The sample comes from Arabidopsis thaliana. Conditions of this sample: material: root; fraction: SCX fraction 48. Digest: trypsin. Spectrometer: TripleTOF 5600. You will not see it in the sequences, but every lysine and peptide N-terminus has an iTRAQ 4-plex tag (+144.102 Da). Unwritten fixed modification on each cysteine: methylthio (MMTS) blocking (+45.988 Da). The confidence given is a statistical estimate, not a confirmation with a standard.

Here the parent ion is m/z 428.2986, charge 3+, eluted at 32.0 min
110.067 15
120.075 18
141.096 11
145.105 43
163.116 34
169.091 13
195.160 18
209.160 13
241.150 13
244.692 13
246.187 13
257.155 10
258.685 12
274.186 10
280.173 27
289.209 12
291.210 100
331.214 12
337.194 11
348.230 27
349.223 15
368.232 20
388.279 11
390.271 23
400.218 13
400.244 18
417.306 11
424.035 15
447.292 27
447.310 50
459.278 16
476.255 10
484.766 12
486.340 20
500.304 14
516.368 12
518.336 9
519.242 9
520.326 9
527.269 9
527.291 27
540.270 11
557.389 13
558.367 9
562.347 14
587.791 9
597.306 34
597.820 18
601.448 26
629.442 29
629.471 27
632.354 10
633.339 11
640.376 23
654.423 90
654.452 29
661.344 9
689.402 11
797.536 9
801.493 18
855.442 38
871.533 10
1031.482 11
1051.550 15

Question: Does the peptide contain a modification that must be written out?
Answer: No modification to report.

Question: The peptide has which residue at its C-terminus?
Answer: R, arginine.

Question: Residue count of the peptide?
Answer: Residue count: 9.

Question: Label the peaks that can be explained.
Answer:
mz,ion
274.186,y2
486.340,y4
654.423,y6
417.306,b1
209.160,b1++
516.368,b2
629.471,b3
797.536,b5
390.271,b5-H2O++

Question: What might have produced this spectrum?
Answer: KVLPAVIVR
Assignment confidence: 0.90
Other contenders: none close